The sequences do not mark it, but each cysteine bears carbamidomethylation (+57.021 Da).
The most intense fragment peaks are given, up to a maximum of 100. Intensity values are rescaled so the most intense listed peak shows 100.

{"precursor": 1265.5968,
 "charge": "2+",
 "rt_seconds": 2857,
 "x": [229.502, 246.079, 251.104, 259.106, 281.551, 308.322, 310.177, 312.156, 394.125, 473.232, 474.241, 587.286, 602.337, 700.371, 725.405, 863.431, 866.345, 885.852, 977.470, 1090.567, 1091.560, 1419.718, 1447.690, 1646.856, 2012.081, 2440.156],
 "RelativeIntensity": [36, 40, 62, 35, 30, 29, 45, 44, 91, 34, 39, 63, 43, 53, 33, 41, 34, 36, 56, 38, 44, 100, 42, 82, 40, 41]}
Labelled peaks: 251.104 is a2, 310.177 is y2, 394.125 is b3, 473.232 is y3, 587.286 is y4, 700.371 is y5, 863.431 is y6, 866.345 is b7-H2O, 977.470 is y7, 1090.567 is y8, 1419.718 is y11, 1646.856 is y13
Best hit: DYDYNNVNIDTILNYLNYYK
Confidence: confident, 99%
Modifications: none | Precursor error: +3.6 ppm | Observed mass: 2529.179 Da

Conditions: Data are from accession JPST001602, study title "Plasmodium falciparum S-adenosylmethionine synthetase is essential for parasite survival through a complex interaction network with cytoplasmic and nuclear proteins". The sample: organism: Plasmodium falciparum; strain: NF54; extract: streptavidin pull-down of biotinylated proteins; method: nanoLC-MS/MS Orbitrap Exploris 480 DDA positive mode. The digestion used trypsin. Fragmentation: HCD.